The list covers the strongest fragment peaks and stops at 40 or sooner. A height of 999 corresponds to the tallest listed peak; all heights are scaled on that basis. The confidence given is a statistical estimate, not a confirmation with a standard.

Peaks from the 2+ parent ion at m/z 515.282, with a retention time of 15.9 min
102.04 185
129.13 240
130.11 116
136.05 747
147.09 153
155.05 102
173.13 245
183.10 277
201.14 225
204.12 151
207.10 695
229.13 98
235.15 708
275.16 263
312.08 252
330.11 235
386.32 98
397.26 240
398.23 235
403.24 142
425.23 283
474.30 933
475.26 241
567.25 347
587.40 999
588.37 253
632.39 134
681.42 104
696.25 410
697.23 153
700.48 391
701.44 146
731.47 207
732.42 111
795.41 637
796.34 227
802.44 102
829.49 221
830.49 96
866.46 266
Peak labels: y1 +K at 147.09; y2 +G at 204.12; y3 +A at 275.16; y4 +Q at 403.24; y5 +A at 474.30; y6 +I at 587.40; y7 +I at 700.48; y8 +E at 829.49; b2 +EA at 201.14; b3 +E at 330.11; y1-H2O at 129.13; y4-NH3 at 386.32; b2-H2O at 183.10; b3-H2O at 312.08; b4-H2O at 425.23; b9-NH3 at 866.46; a1 at 102.04; a2 at 173.13; y5 iso1 at 475.26; y6 iso1 at 588.37; y7 iso1 at 701.44; y8 iso1 at 830.49
Peptide: EAEIIAQAGK
Confidence: 99%
Modifications: none | Calculated monoisotopic mass: 1028.5502 Da | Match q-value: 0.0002 | Source protein: Protein translocase subunit SecA (secA, B8I1Y5) | Position in protein: 485-494 | Protein's organism: Ruminiclostridium cellulolyticum | Observed mass: 1028.549 Da

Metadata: The sample: organism: Ruminiclostridium cellulolyticum + Desulfovibrio vulgaris + Methanospirillum hungatei + Methanosaeta concilii; strain: H10 + Hildenborough + JF-1 + GP6; material: cells (quad-culture cell pellet); medium: modified VM medium with 10 g/L cellulose. Proteins were proteolysed with trypsin. The measurements used LTQ Orbitrap Elite as the mass spectrometer and HCD for fragmentation. Fragment m/z values are accurate only to about 0.5.